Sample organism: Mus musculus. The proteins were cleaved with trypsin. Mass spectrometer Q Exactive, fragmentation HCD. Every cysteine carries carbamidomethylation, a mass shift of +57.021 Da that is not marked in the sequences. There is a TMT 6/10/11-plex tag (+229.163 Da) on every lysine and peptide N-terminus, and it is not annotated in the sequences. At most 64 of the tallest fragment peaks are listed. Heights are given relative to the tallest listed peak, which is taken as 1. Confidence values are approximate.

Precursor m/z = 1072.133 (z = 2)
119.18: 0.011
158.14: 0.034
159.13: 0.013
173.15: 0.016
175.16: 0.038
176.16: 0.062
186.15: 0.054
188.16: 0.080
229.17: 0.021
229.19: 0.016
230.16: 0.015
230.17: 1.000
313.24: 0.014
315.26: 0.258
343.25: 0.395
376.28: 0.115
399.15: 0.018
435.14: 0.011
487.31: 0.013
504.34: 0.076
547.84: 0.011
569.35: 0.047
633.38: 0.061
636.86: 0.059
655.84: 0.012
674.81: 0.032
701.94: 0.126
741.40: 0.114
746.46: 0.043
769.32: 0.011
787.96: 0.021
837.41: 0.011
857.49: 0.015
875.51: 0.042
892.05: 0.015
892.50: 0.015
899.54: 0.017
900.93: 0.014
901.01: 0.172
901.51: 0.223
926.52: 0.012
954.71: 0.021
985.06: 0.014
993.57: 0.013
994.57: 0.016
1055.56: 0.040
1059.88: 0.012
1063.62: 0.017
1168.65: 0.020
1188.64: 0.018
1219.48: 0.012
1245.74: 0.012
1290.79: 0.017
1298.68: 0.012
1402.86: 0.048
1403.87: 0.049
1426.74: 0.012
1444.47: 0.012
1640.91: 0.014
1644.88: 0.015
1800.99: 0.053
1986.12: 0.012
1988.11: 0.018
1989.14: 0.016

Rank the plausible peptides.
#1 LPEGDLGKEIEQK - 0.99

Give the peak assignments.
230.17 (intact tag), 315.26 (a1), 343.25 (b1), 376.28 (y1), 399.15 (internal PEGD), 487.31 (y2-NH3), 504.34 (y2), 569.35 (b3), 633.38 (y3), 701.94 (y8²⁺), 741.40 (b5), 746.46 (y4), 787.96 (y10²⁺), 857.49 (y5-H2O), 875.51 (y5), 892.50 (y12-NH3²⁺), 901.01 (y12²⁺), 901.51 (y12²⁺ 13C), 1063.62 (prec-NH3²⁺), 1402.86 (y8), 1403.87 (y8 13C)